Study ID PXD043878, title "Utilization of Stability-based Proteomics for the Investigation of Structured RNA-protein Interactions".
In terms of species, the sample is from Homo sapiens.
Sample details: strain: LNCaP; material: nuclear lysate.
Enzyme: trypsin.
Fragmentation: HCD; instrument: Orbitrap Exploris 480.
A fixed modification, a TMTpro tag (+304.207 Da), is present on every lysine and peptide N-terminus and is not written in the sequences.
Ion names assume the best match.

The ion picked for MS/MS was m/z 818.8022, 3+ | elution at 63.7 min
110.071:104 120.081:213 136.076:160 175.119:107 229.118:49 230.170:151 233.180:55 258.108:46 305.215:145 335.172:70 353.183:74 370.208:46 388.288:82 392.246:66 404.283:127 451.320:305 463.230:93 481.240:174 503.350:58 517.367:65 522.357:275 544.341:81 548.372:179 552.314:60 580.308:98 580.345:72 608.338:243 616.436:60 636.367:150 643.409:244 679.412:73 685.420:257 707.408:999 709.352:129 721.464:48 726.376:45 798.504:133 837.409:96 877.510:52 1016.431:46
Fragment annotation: 707.408 b4; 451.320 y1; 522.357 y2; 685.420 y3; 643.409 b4-CH4SO; 608.338 b3; 481.240 int(PPGTQ); 136.076 immonium Y; 305.215 intact tag; 798.504 y4; 580.308 int(PPGTQV); 544.341 b3-CH4SO; 353.183 int(PPGT); 679.412 a4; 580.345 a3; 229.118 int(VE); 258.108 int(EQ)
Assignment: M(+15.99)GVVPPGTQVEQLLYAK
Reliability: 0.90
Alternative assignments: nothing close
Modifications: oxidation on M1 | Formula: C99[13C]14H186N22[15N]4O31S | Theoretical neutral mass: 2453.3849 Da | Mass error: -0.1 ppm | Share of listed intensity explained: 62% | Backbone bonds with an ion: 6 of 16 | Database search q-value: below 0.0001 | From protein: Sideroflexin-2 (SFXN2, Q96NB2) | Taxon: Homo sapiens | Residues the ladder does not order: M1-V3, P5-L13